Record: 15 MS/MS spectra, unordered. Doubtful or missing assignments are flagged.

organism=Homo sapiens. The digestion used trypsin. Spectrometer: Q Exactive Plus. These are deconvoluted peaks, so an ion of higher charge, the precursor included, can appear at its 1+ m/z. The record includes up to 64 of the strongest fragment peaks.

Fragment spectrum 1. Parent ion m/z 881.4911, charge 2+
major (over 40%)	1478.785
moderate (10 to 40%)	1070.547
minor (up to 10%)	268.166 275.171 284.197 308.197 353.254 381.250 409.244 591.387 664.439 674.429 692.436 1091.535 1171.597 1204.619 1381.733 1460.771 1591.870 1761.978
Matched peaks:
mz,ion
275.171,y2
1070.547,y9
1171.597,y10
1381.733,y12
1478.785,y13
1591.870,y14
284.197,b3
381.250,b4
591.387,b6
692.436,b7
1460.771,y13-18
674.429,b7-18
353.254,a4
664.439,a7
1761.978,prec
268.166,int GLP
308.197,int LPP
409.244,int PPLT
Proposed peptide: LGLPPLTPEQQEALQK, probability 0.90
Elemental formula: C79H132N20O25
Monoisotopic mass: 1760.9672 Da
Organism: Homo sapiens

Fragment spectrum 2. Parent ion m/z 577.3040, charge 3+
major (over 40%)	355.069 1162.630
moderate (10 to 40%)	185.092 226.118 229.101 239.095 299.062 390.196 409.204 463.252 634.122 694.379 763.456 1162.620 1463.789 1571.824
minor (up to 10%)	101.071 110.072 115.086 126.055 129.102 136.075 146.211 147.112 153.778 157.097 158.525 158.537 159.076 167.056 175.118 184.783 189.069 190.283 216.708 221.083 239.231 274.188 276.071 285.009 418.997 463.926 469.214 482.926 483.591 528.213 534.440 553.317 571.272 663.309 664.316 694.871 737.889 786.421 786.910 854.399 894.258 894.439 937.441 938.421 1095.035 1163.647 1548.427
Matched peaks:
mz,ion
175.118,y1
553.317,y4
763.456,y6
1162.630,y10
694.379,y12(2+)
737.889,y13(2+)
1571.824,y14
786.421,y14(2+)
159.076,b2
101.071,immonium Q
110.072,immonium H
Proposed peptide: ASPSPQPSSQPLQIHR, probability 0.90
Elemental formula: C74H120N24O24
Monoisotopic mass: 1728.8907 Da
Organism: Homo sapiens

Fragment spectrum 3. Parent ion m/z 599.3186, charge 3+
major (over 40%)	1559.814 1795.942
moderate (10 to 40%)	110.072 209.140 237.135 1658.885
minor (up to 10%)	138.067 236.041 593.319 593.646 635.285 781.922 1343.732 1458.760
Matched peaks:
mz,ion
1343.732,y12
1458.760,y13
1559.814,y14
1658.885,y15
237.135,b2
209.140,a2
593.319,prec-18(3+)
593.646,prec-17(3+)
1795.942,prec
110.072,immonium H
Proposed peptide: HVTDLTGQVVQEGTRR, probability 0.90
Elemental formula: C74H126N26O26
Monoisotopic mass: 1794.9337 Da
Organism: Homo sapiens

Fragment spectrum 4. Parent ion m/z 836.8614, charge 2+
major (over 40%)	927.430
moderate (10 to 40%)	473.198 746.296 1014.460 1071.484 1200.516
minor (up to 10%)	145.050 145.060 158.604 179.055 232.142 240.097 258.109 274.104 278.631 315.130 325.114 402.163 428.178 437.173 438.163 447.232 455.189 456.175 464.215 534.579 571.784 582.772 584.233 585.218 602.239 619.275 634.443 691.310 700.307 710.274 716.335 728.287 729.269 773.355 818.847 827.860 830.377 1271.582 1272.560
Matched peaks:
mz,ion
232.142,y2
447.232,y4
619.275,y6
716.335,y7
773.355,y8
830.377,y9
927.430,y10
464.215,y10(2+)
1014.460,y11
1071.484,y12
1200.516,y13
700.307,y15(2+)
145.060,b2
274.104,b3
402.163,b4
473.198,b5
602.239,b6
746.296,b8
691.310,y15-18(2+)
455.189,b5-18
456.175,b5-17
584.233,b6-18
585.218,b6-17
728.287,b8-18
729.269,b8-17
827.860,prec-18(2+)
240.097,int EQ-18
258.109,int EQ
315.130,int GEQ
Proposed peptide: SGEQAEGSPGGPGDSQGR, probability 0.99
Elemental formula: C64H101N23O30
Monoisotopic mass: 1671.7085 Da
Organism: Homo sapiens

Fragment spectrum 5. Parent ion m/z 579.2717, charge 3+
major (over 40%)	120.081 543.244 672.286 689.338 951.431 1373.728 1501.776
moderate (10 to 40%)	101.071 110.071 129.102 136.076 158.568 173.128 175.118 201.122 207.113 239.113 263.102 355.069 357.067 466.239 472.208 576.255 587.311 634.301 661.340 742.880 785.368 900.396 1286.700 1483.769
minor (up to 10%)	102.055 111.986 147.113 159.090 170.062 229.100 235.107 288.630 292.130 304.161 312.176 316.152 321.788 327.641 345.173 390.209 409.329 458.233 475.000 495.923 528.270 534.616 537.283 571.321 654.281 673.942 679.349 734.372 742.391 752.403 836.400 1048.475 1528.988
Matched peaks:
mz,ion
175.118,y1
312.176,y2
472.208,y3
543.244,y4
672.286,y5
785.368,y6
900.396,y7
576.255,b5
288.630,b5(2+)
689.338,b6
345.173,b6(2+)
836.400,b7
951.431,b8
654.281,y5-18
327.641,y5-18(2+)
661.340,a6
235.107,int FD-28
263.102,int FD
102.055,immonium E
110.071,immonium H
120.081,immonium F
Proposed peptide: TRASC[+57.0215]LFDIEAC[+57.0215]HR, probability 0.99
Elemental formula: C71H114N24O23S2
Monoisotopic mass: 1734.7930 Da
Organism: Homo sapiens

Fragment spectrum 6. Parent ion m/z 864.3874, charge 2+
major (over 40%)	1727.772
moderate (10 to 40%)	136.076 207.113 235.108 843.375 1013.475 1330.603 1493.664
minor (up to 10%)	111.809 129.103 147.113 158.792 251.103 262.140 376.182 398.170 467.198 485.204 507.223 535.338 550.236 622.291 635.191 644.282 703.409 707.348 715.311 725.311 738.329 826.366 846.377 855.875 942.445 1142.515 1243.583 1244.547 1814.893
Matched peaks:
mz,ion
147.113,y1
262.140,y2
376.182,y3
507.223,y4
644.282,y5
715.311,y6
843.375,y7
942.445,y8
1142.515,y10
1243.583,y11
622.291,y11(2+)
1330.603,y12
1493.664,y13
235.108,b2
398.170,b3
485.204,b4
129.103,y1-18
738.329,y13-18(2+)
467.198,b4-18
725.311,b13-17(2+)
207.113,a2
855.875,prec-17(2+)
1727.772,prec
251.103,int YS
136.076,immonium Y
Proposed peptide: SFYSTEAVQAHMNDK, probability 0.99
Elemental formula: C74H110N20O26S
Monoisotopic mass: 1726.7621 Da
Organism: Homo sapiens

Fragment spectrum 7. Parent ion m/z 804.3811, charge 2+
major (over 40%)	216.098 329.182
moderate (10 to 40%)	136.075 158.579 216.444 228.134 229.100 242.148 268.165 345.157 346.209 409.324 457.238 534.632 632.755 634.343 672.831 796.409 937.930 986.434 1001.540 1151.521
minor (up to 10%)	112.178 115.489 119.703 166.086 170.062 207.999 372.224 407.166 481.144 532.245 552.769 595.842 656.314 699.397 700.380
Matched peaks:
mz,ion
166.086,y1
1151.521,y10
216.098,b2
329.182,b3
457.238,b4
796.409,b7
Proposed peptide: TNLQPLESTQSQDF, probability 0.90
Elemental formula: C68H106N18O27
Monoisotopic mass: 1606.7475 Da
Organism: Homo sapiens

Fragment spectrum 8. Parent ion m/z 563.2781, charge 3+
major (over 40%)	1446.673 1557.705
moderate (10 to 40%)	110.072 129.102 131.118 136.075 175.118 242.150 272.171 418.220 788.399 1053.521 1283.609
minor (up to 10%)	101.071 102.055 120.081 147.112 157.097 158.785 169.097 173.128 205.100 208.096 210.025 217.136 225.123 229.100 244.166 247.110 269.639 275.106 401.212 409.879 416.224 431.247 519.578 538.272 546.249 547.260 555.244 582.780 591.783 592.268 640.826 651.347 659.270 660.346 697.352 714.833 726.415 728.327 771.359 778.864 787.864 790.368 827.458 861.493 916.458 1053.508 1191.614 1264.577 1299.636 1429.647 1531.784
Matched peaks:
mz,ion
175.118,y1
418.220,y3
547.260,y4
660.346,y5
788.399,y6
916.458,y7
1053.521,y8
591.783,y9(2+)
1283.609,y10
1446.673,y11
787.864,y12(2+)
242.150,b2
582.780,y9-18(2+)
1429.647,y11-17
714.833,y11-18(2+)
1557.705,y12-17
778.864,y12-18(2+)
225.123,b2-17
101.071,immonium Q
102.055,immonium E
110.072,immonium H
136.075,immonium Y
Proposed peptide: LQYTEHQQLEGWR, probability 0.99
Elemental formula: C75H110N22O23
Monoisotopic mass: 1686.8114 Da

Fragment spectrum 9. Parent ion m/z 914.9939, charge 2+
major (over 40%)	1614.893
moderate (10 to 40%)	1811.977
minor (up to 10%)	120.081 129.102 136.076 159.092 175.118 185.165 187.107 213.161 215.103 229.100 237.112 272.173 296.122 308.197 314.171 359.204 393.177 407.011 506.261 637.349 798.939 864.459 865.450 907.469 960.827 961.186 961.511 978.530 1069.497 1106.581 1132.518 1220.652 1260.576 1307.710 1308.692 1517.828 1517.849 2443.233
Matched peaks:
mz,ion
175.118,y1
272.173,y2
359.204,y3
864.459,y7
1106.581,y9
798.939,y14-17(2+)
296.122,b3-17
393.177,b4-17
506.261,b5-17
136.076,immonium Y
Proposed peptide: QSPPLSLEIYQTLSPR, probability 0.90
Elemental formula: C82H133N21O26
Monoisotopic mass: 1827.9731 Da
Organism: Homo sapiens

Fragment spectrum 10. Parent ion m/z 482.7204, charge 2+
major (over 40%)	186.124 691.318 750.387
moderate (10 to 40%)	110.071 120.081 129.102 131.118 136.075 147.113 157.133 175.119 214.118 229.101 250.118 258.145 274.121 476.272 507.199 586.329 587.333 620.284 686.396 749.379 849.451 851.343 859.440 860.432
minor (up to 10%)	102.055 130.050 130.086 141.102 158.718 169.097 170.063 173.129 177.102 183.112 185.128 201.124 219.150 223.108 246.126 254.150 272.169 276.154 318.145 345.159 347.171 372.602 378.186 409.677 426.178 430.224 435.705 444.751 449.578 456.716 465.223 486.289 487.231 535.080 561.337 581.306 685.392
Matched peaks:
mz,ion
175.119,y1
347.171,y3
507.199,y4
620.284,y5
691.318,y6
851.343,y7
426.178,y7(2+)
274.121,b2
345.159,b3
246.126,a2
Proposed peptide: LC[+57.0215]AIC[+57.0215]GDR, probability 0.50 or IC[+57.0215]AIC[+57.0215]GDR, probability 0.50

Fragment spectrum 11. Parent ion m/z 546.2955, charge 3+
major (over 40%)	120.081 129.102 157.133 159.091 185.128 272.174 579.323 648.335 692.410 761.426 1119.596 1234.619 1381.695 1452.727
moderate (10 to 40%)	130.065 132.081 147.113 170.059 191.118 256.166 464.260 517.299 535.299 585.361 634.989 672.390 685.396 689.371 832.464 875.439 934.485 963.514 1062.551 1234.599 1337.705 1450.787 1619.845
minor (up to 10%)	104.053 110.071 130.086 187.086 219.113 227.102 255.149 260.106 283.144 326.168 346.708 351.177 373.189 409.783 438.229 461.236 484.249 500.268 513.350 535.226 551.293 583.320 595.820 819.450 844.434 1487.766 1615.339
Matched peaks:
mz,ion
147.113,y1
585.361,y5
672.390,y6
819.450,y7
934.485,y8
1062.551,y9
595.820,y10(2+)
1337.705,y11
1450.787,y12
129.102,y1-18
130.086,y1-17
272.174,a2
326.168,int PEV
120.081,immonium F
159.091,immonium W
Proposed peptide: WIFKQDFSPEVLK, probability 0.99
Elemental formula: C80H117N17O20
Monoisotopic mass: 1635.8661 Da
Organism: Homo sapiens

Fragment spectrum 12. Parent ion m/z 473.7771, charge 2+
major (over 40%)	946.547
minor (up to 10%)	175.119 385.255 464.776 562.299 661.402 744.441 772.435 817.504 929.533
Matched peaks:
mz,ion
175.119,y1
385.255,y3
661.402,y5
817.504,y6
562.299,b4
772.435,b6
744.441,a6
464.776,prec-18(2+)
946.547,prec
Proposed peptide: ERLYPLR, probability 0.99
Elemental formula: C43H71N13O11
Monoisotopic mass: 945.5396 Da
Organism: Homo sapiens

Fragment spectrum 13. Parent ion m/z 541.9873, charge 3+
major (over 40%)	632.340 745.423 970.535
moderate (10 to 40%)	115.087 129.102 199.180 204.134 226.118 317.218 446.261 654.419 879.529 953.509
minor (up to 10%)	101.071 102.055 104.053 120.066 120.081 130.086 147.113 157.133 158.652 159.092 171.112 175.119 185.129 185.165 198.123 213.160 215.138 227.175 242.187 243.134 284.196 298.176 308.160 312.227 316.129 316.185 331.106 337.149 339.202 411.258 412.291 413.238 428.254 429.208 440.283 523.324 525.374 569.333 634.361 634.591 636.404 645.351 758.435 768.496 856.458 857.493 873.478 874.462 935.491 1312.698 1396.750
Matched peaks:
mz,ion
147.113,y1
204.134,y2
317.218,y3
446.261,y4
632.340,y5
745.423,y6
873.478,y7
970.535,y8
242.187,b2
412.291,b4
525.374,b5
654.419,b6
879.529,b8
129.102,y1-18
130.086,y1-17
428.254,y4-18
308.160,y5-17(2+)
856.458,y7-17
953.509,y8-17
636.404,b6-18
157.133,int AL-28
171.112,int VA
185.129,int AL
198.123,int PQ-28
215.138,int LE-28
226.118,int PQ
243.134,int LE
284.196,int VAL
316.129,int WE
339.202,int PQL
413.238,int VALE
101.071,immonium Q
102.055,immonium E
159.092,immonium W
Proposed peptide: LKVALEPQLWELGK, probability 0.99
Elemental formula: C77H126N18O20
Monoisotopic mass: 1622.9396 Da
Organism: Homo sapiens

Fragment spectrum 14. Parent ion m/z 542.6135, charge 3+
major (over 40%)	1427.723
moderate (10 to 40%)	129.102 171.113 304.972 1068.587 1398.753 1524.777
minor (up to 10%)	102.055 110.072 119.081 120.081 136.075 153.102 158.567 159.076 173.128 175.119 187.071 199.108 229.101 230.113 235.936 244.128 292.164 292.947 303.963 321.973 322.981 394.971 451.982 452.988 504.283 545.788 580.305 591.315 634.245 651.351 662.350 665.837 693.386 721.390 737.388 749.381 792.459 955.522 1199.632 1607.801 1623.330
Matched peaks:
mz,ion
175.119,y1
1068.587,y10
1199.632,y11
665.837,y12(2+)
1427.723,y13
1524.777,y14
199.108,b2
591.315,y11-18(2+)
171.113,a2
159.076,int SA
229.101,int PM
Proposed peptide: TPPMMPGSQRPLSAR, probability 0.90
Elemental formula: C68H116N22O20S2
Monoisotopic mass: 1624.8178 Da
Organism: Homo sapiens

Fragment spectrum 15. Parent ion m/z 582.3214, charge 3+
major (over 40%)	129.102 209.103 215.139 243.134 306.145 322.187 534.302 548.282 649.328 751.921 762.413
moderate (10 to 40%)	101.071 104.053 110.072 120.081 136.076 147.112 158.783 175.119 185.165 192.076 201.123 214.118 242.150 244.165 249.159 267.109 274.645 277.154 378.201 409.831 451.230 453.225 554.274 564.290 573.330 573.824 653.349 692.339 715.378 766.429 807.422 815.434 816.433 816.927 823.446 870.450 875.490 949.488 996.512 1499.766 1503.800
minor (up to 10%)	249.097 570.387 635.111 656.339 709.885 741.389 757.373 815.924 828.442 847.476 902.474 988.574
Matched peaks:
mz,ion
175.119,y1
451.230,y3
548.282,y4
274.645,y4(2+)
649.328,y5
762.413,y6
875.490,y7
988.574,y8
751.921,y12(2+)
816.433,y13(2+)
243.134,b2
757.373,b6
870.450,b7
807.422,y13-18(2+)
215.139,a2
101.071,immonium Q
120.081,immonium F
Proposed peptide: LEEEQKLILTPFER, probability 0.99
Elemental formula: C79H129N19O25
Monoisotopic mass: 1743.9407 Da
Organism: Homo sapiens